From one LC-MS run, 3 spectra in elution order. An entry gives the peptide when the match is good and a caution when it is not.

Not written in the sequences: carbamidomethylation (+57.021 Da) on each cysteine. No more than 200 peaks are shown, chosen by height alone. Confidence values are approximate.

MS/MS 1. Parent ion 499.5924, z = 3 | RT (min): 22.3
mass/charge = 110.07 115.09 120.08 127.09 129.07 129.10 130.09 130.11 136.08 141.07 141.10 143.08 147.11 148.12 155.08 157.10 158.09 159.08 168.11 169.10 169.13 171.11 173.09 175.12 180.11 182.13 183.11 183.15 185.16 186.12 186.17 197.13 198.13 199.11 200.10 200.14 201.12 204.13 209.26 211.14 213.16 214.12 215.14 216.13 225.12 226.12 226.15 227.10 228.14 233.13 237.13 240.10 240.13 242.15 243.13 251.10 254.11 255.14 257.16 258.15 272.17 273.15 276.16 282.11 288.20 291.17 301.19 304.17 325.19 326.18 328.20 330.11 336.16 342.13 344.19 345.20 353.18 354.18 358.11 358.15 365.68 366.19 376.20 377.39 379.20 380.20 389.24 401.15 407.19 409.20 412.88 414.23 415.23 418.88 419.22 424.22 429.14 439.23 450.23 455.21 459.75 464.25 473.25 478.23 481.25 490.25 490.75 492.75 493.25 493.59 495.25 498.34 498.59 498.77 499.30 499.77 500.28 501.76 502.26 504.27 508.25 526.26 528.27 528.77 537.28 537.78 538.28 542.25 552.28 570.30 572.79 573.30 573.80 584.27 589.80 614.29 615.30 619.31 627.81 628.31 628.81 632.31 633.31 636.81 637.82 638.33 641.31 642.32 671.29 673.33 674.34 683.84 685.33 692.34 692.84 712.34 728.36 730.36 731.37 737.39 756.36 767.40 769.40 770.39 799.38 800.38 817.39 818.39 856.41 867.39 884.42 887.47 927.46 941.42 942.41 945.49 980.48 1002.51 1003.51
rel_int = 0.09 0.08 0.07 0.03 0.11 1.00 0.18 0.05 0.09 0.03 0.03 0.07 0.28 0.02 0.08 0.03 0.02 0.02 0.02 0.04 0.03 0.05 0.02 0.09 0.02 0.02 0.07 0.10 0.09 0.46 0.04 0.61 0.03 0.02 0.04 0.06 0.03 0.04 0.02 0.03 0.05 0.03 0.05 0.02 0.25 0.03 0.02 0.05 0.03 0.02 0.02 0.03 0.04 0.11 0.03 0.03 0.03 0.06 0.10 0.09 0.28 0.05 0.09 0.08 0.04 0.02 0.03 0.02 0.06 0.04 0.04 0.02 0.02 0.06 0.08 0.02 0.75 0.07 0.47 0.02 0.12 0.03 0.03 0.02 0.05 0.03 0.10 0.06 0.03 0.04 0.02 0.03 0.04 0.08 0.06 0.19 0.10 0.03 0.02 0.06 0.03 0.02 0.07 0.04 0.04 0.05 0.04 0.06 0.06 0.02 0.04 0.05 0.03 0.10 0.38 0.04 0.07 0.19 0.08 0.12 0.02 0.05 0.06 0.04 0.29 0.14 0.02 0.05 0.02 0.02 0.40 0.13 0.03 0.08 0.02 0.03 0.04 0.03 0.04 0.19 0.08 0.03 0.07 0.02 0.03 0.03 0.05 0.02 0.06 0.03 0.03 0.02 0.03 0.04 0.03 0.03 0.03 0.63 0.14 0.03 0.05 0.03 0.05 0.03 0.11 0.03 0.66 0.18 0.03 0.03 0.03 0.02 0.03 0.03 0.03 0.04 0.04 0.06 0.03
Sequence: [Glu->pyro-Glu]-ELQAAGKSPEDLEK 75%
Measured neutral mass: 1495.755 Da
Annotated peaks: [(147.11, "y1 +K"), (276.16, "y2 +E"), (389.24, "y3 +L"), (504.27, "y4 +D"), (633.31, "y5 +E"), (730.36, "y6 +P"), (365.68, "y6 2+"), (817.39, "y7 +S"), (409.20, "y7 2+"), (945.49, "y8 +K"), (473.25, "y8 2+"), (1002.51, "y9 +G"), (501.76, "y9 2+"), (537.28, "y10 2+ +A"), (572.79, "y11 2+ +A"), (225.12, "b2 +[Glu->pyro-Glu]-EL"), (353.18, "b3 +Q"), (424.22, "b4 +A"), (495.25, "b5 +A"), (552.28, "b6 +G"), (767.40, "b8 +KS"), (129.10, "y1-H2O"), (130.09, "y1-NH3"), (258.15, "y2-H2O"), (615.30, "y5-H2O"), (712.34, "y6-H2O"), (799.38, "y7-H2O"), (464.25, "y8-H2O 2+"), (492.75, "y9-H2O 2+"), (528.27, "y10-H2O 2+"), (627.81, "y12-H2O 2+"), (628.31, "y12-NH3 2+"), (336.16, "b3-NH3"), (407.19, "b4-NH3"), (478.23, "b5-NH3"), (197.13, "a2"), (325.19, "a3"), (115.09, "int AA-CO"), (129.07, "int AG"), (143.08, "int AA"), (186.12, "int GK"), (199.11, "int PE-CO"), (200.10, "int QA"), (215.14, "int LE-CO"), (216.13, "int KS"), (227.10, "int PE"), (242.15, "int LQ"), (243.13, "int LE"), (255.14, "int GKS-H2O"), (257.16, "int AGK"), (273.15, "int GKS"), (328.20, "int AAGK"), (342.13, "int PED"), (344.19, "int AGKS"), (455.21, "int PEDL"), (130.11, "y1-H2O isotope"), (148.12, "y1 isotope"), (198.13, "a2 isotope"), (345.20, "int AGKS isotope"), (354.18, "b3 isotope"), (366.19, "y6 2+ isotope"), (493.25, "y9-H2O 2+ isotope"), (502.26, "y9 2+ isotope"), (537.78, "y10 2+ isotope"), (538.28, "y10 2+ 2nd isotope"), (573.30, "y11 2+ isotope"), (573.80, "y11 2+ 2nd isotope"), (628.81, "y12-NH3 2+ isotope"), (731.37, "y6 isotope"), (800.38, "y7-H2O isotope"), (818.39, "y7 isotope"), (1003.51, "y9 isotope")]

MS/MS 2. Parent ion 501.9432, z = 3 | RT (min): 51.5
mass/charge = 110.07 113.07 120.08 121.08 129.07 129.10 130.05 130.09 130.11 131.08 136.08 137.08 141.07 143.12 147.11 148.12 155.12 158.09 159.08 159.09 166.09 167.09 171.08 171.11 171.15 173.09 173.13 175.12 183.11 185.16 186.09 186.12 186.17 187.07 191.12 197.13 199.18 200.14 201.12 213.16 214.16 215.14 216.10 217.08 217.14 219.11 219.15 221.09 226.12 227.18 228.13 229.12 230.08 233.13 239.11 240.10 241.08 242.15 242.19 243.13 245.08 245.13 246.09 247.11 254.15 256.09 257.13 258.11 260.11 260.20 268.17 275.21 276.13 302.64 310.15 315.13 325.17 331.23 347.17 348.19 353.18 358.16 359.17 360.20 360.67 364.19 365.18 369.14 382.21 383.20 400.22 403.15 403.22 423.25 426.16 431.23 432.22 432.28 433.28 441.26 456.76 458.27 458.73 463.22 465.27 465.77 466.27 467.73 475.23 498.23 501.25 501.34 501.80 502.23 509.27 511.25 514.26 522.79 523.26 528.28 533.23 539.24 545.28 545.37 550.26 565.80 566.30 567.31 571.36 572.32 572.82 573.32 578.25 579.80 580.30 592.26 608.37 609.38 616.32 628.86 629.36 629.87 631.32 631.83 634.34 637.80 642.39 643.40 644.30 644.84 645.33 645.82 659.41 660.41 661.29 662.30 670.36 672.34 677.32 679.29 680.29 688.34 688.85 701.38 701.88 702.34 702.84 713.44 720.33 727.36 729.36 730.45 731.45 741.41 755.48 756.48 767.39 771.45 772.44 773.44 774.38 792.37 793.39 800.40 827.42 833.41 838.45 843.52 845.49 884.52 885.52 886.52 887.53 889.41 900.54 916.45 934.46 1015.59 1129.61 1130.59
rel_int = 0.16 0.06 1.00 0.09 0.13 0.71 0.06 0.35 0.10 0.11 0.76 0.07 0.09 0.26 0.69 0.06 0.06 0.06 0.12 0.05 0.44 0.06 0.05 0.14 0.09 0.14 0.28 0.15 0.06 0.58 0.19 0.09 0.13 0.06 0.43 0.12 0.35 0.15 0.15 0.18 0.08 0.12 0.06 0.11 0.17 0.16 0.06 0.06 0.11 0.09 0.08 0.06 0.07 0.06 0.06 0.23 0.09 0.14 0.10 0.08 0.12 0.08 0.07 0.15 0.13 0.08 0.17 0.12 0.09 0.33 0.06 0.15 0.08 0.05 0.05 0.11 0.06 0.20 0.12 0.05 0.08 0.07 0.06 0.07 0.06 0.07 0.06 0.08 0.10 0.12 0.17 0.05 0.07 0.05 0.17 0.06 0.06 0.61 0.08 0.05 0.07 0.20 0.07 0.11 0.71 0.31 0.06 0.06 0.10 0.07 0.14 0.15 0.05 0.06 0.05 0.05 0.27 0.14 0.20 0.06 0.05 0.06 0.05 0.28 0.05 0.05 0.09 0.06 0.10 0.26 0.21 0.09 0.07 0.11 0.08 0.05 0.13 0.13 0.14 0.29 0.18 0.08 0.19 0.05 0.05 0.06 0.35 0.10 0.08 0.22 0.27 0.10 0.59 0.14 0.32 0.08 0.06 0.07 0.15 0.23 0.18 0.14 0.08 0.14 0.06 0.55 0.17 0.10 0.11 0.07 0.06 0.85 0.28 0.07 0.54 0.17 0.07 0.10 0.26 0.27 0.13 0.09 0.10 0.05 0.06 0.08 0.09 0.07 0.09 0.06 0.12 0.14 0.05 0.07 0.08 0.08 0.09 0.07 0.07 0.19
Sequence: AFQQEGIANITALK 99%
Chemical formula: C67H110N18O21 | Monoisotopic mass: 1502.8093 Da | Measured neutral mass: 1502.808 Da
Annotated peaks: [(147.11, "y1 +K"), (260.20, "y2 +L"), (331.23, "y3 +A"), (432.28, "y4 +T"), (545.37, "y5 +I"), (659.41, "y6 +N"), (730.45, "y7 +A"), (843.52, "y8 +I"), (900.54, "y9 +G"), (219.11, "b2 +AF"), (347.17, "b3 +Q"), (475.23, "b4 +Q"), (661.29, "b6 +EG"), (774.38, "b7 +I"), (129.10, "y1-H2O"), (130.09, "y1-NH3"), (242.19, "y2-H2O"), (642.39, "y6-NH3"), (827.42, "b8-H2O"), (191.12, "a2"), (242.15, "int GIA"), (315.13, "int QEG"), (400.22, "int ANIT"), (120.08, "immonium F"), (121.08, "immonium F isotope"), (130.11, "y1-H2O isotope"), (148.12, "y1 isotope"), (433.28, "y4 isotope"), (643.40, "y6-NH3 isotope"), (660.41, "y6 isotope"), (662.30, "b6 isotope"), (731.45, "y7 isotope")]

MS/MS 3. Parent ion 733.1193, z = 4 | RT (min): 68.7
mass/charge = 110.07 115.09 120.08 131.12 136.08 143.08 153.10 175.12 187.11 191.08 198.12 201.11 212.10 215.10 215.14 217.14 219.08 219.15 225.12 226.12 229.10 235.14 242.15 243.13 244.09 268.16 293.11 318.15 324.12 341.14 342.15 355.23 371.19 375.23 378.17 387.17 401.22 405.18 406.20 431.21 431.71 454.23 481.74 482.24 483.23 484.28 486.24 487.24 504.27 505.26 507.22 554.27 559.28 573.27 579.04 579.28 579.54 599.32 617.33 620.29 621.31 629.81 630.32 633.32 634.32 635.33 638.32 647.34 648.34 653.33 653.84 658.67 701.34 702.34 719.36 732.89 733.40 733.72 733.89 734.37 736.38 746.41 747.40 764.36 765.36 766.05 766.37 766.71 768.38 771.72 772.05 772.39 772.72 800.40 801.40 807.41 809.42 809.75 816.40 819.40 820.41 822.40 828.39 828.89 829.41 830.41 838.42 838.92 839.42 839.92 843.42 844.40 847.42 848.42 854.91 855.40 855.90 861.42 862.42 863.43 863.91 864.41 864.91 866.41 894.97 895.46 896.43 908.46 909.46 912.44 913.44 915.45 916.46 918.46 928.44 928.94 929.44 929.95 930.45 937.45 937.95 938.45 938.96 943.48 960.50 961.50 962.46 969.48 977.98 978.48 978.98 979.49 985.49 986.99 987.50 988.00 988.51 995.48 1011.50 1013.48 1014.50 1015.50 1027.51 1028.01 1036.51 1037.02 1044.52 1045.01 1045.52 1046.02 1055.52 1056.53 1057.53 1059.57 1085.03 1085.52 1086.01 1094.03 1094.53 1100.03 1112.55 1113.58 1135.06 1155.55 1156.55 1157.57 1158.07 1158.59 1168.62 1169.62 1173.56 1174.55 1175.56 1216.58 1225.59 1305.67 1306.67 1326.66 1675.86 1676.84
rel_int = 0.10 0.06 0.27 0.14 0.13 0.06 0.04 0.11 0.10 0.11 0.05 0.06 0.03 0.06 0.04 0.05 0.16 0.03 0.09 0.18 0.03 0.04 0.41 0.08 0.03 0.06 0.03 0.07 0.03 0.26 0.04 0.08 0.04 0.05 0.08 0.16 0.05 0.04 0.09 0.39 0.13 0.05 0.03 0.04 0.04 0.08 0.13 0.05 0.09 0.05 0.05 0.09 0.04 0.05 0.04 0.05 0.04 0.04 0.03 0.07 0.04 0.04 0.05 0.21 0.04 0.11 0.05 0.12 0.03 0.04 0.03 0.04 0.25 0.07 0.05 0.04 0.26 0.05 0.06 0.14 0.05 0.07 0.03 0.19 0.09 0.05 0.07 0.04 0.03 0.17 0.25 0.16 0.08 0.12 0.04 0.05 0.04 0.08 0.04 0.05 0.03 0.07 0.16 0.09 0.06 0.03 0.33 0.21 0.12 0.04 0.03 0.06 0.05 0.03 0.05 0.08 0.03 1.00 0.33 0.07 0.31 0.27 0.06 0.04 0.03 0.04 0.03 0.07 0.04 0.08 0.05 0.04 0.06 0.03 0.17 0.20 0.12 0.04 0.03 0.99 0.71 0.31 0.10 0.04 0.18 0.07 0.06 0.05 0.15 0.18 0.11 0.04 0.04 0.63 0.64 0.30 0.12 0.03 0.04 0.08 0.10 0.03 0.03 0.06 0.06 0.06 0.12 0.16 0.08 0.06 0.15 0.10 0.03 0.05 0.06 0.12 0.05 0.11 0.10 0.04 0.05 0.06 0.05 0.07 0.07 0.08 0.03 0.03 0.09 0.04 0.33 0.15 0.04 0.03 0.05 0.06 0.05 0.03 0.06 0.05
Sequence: SMVSVLPQDPSLPCIHLFTATPHPER 99%
Chemical formula: C130H205N35O38S2 | Monoisotopic mass: 2928.4626 Da | Protein: Secernin-3 (Scrn3, Q3TMH2) | Protein's organism: Mus musculus | Measured neutral mass: 2928.448 Da
Annotated peaks: [(175.12, "y1 +R"), (401.22, "y3 +PE"), (635.33, "y5 +PH"), (736.38, "y6 +T"), (807.41, "y7 +A"), (908.46, "y8 +T"), (1055.52, "y9 +F"), (1168.62, "y10 +L"), (1305.67, "y11 +H"), (653.33, "y11 2+"), (1675.86, "y14 +PCI"), (838.42, "y14 2+"), (559.28, "y14 3+"), (894.97, "y15 2+ +L"), (986.99, "y17 2+ +PS"), (1044.52, "y18 2+ +D"), (771.72, "y20 3+ +PQ"), (809.42, "y21 3+ +L"), (653.84, "y23 4+ +SV"), (219.08, "b2 +SM"), (318.15, "b3 +V"), (405.18, "b4 +S"), (617.33, "b6 +VL"), (1011.50, "b18 2+"), (719.36, "y6-NH3"), (829.41, "y14-H2O 2+"), (977.98, "y17-H2O 2+"), (1100.03, "y19-NH3 2+"), (387.17, "b4-H2O"), (486.24, "b5-H2O"), (599.32, "b6-H2O"), (1036.51, "b10-H2O"), (191.08, "a2"), (341.14, "int PQD"), (371.19, "int TATP"), (454.23, "int LPQD"), (638.32, "int PQDPSL"), (110.07, "immonium H"), (120.08, "immonium F"), (342.15, "int PQD isotope"), (487.24, "b5-H2O isotope"), (772.05, "y20 3+ isotope"), (772.39, "y20 3+ 2nd isotope"), (772.72, "y20 3+ 3rd isotope"), (809.75, "y21 3+ isotope"), (838.92, "y14 2+ isotope"), (839.42, "y14 2+ 2nd isotope"), (839.92, "y14 2+ 3rd isotope"), (909.46, "y8 isotope"), (978.48, "y17-H2O 2+ isotope"), (978.98, "y17-H2O 2+ 2nd isotope"), (979.49, "y17-H2O 2+ 3rd isotope"), (987.50, "y17 2+ isotope"), (988.00, "y17 2+ 2nd isotope"), (1045.01, "y18 2+ isotope"), (1045.52, "y18 2+ 2nd isotope"), (1046.02, "y18 2+ 3rd isotope"), (1056.53, "y9 isotope"), (1057.53, "y9 2nd isotope"), (1169.62, "y10 isotope"), (1306.67, "y11 isotope")]

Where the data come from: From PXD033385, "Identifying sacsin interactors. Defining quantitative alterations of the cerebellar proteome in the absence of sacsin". The study's record names Homo sapiens and Mus musculus. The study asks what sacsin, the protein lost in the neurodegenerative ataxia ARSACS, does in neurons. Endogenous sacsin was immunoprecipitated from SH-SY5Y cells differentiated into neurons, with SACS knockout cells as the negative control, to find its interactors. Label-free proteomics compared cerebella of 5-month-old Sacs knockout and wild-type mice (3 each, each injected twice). The proteins had been digested by trypsin. Fragmentation used: HCD.